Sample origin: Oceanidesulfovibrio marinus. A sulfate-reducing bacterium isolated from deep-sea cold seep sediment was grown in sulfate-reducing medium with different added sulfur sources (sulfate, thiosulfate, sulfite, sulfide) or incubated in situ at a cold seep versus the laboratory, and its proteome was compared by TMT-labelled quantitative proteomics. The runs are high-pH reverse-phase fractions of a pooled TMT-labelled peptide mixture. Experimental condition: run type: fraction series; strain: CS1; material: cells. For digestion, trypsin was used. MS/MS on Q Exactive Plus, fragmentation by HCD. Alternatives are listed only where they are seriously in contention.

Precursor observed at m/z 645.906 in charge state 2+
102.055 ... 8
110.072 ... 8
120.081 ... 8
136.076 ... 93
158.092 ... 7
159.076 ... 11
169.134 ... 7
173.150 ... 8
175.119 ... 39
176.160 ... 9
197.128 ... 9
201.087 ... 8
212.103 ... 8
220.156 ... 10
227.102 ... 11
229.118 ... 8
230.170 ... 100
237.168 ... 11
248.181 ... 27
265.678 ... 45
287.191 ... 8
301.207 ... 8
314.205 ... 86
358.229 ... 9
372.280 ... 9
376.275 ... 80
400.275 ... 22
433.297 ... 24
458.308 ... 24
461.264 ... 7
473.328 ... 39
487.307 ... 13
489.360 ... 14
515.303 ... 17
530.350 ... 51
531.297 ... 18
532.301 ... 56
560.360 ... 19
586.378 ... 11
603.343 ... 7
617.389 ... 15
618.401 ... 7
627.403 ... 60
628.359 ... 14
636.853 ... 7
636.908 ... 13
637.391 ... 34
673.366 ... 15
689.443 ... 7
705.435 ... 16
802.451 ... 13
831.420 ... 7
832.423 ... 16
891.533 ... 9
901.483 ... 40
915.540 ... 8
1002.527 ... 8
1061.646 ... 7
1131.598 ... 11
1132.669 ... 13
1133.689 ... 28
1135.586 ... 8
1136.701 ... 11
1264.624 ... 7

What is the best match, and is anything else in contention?
1. (tmt)-GLSVSEIK(tmt) (prob. 99%)

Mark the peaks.
102.055 → immonium E
230.170 → whole tag
287.191 → b1
372.280 → a2
376.275 → y1
400.275 → b2
487.307 → b3
489.360 → y2
586.378 → b4
618.401 → y3
637.391 → precursor-NH3 2+
705.435 → y4
802.451 → b6
891.533 → y6
915.540 → b7

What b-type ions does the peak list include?
b1, b2, b3, b4, b6 and b7.